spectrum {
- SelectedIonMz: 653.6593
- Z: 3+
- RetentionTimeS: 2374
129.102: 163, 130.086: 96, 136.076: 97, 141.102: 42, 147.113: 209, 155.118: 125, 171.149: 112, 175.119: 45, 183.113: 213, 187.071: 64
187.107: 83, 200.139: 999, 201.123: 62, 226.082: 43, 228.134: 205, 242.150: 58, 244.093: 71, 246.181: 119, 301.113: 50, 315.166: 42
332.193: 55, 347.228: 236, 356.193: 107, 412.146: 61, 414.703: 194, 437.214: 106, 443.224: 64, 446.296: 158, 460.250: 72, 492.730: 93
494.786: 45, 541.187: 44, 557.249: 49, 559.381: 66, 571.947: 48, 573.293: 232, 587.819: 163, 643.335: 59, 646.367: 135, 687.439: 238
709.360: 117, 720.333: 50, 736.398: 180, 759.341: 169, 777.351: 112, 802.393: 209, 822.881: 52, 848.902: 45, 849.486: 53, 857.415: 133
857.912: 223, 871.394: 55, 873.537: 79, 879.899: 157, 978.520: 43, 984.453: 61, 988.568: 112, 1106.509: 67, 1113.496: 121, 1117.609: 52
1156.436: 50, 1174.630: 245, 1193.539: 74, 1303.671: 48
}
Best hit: NLQGENEGEDK(+58.01)GAIVTVK - favoured, 75%
Observed mass: 1957.956 Da
Peak labels: y1 +K at 147.11 | y2 +V at 246.18 | y3 +T at 347.23 | y4 +V at 446.30 | y5 +I at 559.38 | y7 +GA at 687.44 | y8 +K(+58.01) at 873.54 | y9 +D at 988.57 | y9++ at 494.79 | y10 +E at 1117.61 | y11 +G at 1174.63 | y11++ at 587.82 | y12 +E at 1303.67 | y13++ +N at 709.36 | y15++ +GE at 802.39 | b2 +NL at 228.13 | b3 +Q at 356.19 | y1-H2O at 129.10 | y1-NH3 at 130.09 | y12-H2O++ at 643.34 | y16-NH3++ at 857.91 | a2 at 200.14 | int. VT-H2O at 183.11 | int. GE at 187.07 | int. VT at 201.12 | int. EN-H2O at 226.08 | int. LQ at 242.15 | int. EN at 244.09 | int. GEN at 301.11 | int. K(+58.01)GA at 315.17

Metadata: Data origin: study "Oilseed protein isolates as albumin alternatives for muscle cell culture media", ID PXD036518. Recorded for this sample: organism: Glycine max; material: soybean protein isolate; extract: alkaline extraction, acid precipitation, soluble at pH 7.2, ultrafiltration 3 kDa. The protein sample was treated with trypsin for digestion. MS2 spectra: HCD, acquired on Orbitrap Exploris 480.